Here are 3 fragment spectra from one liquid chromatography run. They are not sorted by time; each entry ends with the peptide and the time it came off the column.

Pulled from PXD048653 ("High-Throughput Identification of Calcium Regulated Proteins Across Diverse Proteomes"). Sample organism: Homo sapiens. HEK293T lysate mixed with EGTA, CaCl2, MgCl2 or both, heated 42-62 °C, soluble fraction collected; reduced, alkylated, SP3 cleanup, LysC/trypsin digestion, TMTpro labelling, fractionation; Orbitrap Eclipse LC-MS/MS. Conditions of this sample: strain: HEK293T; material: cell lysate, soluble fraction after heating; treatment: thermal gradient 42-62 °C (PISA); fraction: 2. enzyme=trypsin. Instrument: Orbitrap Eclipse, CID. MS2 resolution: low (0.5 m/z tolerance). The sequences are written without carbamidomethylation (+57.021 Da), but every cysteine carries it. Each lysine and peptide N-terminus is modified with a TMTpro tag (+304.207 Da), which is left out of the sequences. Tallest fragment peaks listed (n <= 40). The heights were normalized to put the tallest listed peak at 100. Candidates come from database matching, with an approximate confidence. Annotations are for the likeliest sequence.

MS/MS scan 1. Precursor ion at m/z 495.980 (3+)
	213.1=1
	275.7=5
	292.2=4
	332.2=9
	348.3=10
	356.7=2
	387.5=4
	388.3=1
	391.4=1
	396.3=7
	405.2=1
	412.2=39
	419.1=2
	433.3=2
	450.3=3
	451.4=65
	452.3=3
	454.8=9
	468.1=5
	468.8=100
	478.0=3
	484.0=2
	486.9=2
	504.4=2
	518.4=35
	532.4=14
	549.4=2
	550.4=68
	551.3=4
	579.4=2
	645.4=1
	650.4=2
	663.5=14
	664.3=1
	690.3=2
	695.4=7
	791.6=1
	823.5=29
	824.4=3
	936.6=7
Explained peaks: 468.8 -> b(5)²⁺ | 550.4 -> y(2) | 451.4 -> y(1) | 412.2 -> b(4)²⁺ | 518.4 -> b(6)²⁺ | 823.5 -> b(4) | 663.5 -> y(3) | 532.4 -> b(2) | 348.3 -> b(3)²⁺ | 332.2 -> y(3)²⁺ | 695.4 -> b(3) | 936.6 -> b(5) | 396.3 -> y(4)²⁺ | 275.7 -> y(2)²⁺ | 551.3 -> y(2) M+1 | 824.4 -> b(4) M+1 | 452.3 -> y(1) M+1 | 478.0 -> y(5)²⁺ | 504.4 -> a(2) | 664.3 -> y(3) M+1 | 791.6 -> y(4)
Putative peptide: QVYQIVK (secure, 99%)
Elution time: 59.2 minutes

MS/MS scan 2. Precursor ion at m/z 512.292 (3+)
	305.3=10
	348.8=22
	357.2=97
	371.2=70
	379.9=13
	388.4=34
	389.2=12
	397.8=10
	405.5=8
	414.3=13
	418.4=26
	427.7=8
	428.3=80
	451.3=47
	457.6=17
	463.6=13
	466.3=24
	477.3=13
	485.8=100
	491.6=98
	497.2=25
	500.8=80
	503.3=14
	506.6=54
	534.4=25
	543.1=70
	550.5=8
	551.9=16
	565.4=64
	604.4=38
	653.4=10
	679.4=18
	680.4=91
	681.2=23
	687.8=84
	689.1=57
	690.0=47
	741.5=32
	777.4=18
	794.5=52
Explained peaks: 485.8 -> b(5)²⁺ | 680.4 -> y(3) | 428.3 -> b(4)²⁺ | 543.1 -> b(6)²⁺ | 371.2 -> b(3)²⁺ | 565.4 -> y(2) | 506.6 -> precursor-H2O³⁺ | 794.5 -> y(4) | 451.3 -> y(1) | 604.4 -> b(2) | 741.5 -> b(3) | 418.4 -> b(1) | 466.3 -> y(5)²⁺ | 681.2 -> y(3) M+1 | 777.4 -> y(4)-NH3 | 397.8 -> y(4)²⁺
Putative peptide: IWHNDNK (secure, 99%)
Elution time: 31.5 minutes

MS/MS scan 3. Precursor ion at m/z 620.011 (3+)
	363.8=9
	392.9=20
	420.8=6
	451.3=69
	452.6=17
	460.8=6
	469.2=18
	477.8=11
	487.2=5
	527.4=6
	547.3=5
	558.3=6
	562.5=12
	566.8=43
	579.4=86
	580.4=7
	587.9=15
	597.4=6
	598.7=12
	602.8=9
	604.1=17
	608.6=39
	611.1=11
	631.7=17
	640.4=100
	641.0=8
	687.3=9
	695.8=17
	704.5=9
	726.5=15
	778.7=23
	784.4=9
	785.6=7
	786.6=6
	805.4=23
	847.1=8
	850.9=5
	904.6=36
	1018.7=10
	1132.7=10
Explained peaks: 640.4 -> b(8)²⁺ | 579.4 -> y(2) | 451.3 -> y(1) | 566.8 -> b(7)²⁺ | 904.6 -> b(5) | 805.4 -> b(4) | 452.6 -> b(5)²⁺ | 726.5 -> y(3) | 477.8 -> y(5)²⁺ | 1132.7 -> b(7) | 1018.7 -> b(6) | 363.8 -> y(3)²⁺ | 704.5 -> b(9)²⁺ | 580.4 -> y(2) M+1 | 420.8 -> y(4)²⁺ | 527.4 -> y(6)²⁺ | 547.3 -> b(2)
Putative peptide: LEEEVNNFQK (secure, 99%)
Elution time: 74.2 minutes